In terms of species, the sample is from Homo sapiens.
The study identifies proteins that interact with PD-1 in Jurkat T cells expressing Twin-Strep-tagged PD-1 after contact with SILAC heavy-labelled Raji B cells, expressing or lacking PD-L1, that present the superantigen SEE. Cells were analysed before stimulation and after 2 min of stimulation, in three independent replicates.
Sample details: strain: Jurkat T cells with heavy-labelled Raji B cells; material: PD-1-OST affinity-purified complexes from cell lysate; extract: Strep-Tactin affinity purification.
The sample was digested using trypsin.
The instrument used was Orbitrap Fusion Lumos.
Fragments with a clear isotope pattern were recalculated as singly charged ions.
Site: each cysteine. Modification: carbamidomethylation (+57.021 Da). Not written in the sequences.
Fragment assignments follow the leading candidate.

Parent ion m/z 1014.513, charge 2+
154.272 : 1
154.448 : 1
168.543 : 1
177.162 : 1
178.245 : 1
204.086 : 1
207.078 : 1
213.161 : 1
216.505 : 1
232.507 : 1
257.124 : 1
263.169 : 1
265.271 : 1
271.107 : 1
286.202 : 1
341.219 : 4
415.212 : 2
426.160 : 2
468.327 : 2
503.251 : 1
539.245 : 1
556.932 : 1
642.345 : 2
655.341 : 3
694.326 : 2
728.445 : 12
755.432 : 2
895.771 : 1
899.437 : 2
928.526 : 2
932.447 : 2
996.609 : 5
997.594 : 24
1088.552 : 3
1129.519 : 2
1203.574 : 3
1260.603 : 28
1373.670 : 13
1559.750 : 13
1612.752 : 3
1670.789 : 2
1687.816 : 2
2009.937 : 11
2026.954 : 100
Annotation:
* 213.161 = b2+
* 341.219 = b3+
* 468.327 = y4+
* 655.341 = b6+
* 728.445 = y6+
* 899.437 = y16-H2O++
* 928.526 = y8+
* 1088.552 = y9+
* 1203.574 = y10+
* 1260.603 = y11+
* 1373.670 = y12+
* 1559.750 = y14+
* 1670.789 = y15-NH3+
* 1687.816 = y15+
Candidate: VLQQGEIGDCAEPYTVIK(+8.01) (prob. 99%)
Elemental formula: C82[13C]6H142N20[15N]2O30S; Theoretical neutral mass: 2027.0125 Da; Cleavages seen: 10 of 17; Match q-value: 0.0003; Organism: Homo sapiens; Observed mass: 2027.011 Da; Residues whose order the peaks leave open: V1-L2, G5-E6, A11-E12, P13-Y14, T15-K18